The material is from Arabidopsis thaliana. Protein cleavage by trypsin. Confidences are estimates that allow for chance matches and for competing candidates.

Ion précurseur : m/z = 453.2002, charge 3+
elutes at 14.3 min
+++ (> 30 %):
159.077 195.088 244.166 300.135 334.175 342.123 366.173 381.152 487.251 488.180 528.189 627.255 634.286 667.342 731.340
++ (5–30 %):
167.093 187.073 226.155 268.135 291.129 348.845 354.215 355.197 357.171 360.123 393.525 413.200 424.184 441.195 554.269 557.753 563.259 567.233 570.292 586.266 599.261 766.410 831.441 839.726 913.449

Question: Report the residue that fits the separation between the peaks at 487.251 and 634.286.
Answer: That is a gap of 147.035, so it matches methionine (M) with oxidation (residue mass 147.035).

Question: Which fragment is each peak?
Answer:
  244.17 y2
  487.25 y4
  634.29 y5
  731.34 y6
  366.17 y6(2+)
  557.75 y9(2+)
  586.27 y10(2+)
  187.07 b2
  381.15 b4
  528.19 b5
  627.26 b6
  226.16 y2-H2O
  354.22 y3-H2O
  355.20 y3-NH3
  570.29 y5-CH4SO
  667.34 y6-CH4SO
  334.18 y6-CH4SO(2+)
  357.17 y6-H2O(2+)
  766.41 y7-CH4SO
  913.45 y8-CH4SO
  554.27 y10-CH4SO(2+)
  563.26 b6-CH4SO
  159.08 a2
  599.26 a6
  167.09 internal GH-CO
  195.09 internal GH
  342.12 internal GHM(ox)
  360.12 internal PM(ox)D
  441.20 internal GHM(ox)V
  488.18 internal PM(ox)DQ

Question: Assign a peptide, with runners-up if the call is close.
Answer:
- DAGHM(ox)VPM(ox)DQPK (99%)

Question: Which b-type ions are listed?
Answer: b2, b4, b5 and b6.

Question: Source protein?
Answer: Serine carboxypeptidase-like 48 (SCPL48, Q56WF8), residues 475 to 486; it is shared, with other genes numbering 5.

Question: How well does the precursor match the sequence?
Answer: theoretical_mz=453.2007; error=-1.1 ppm.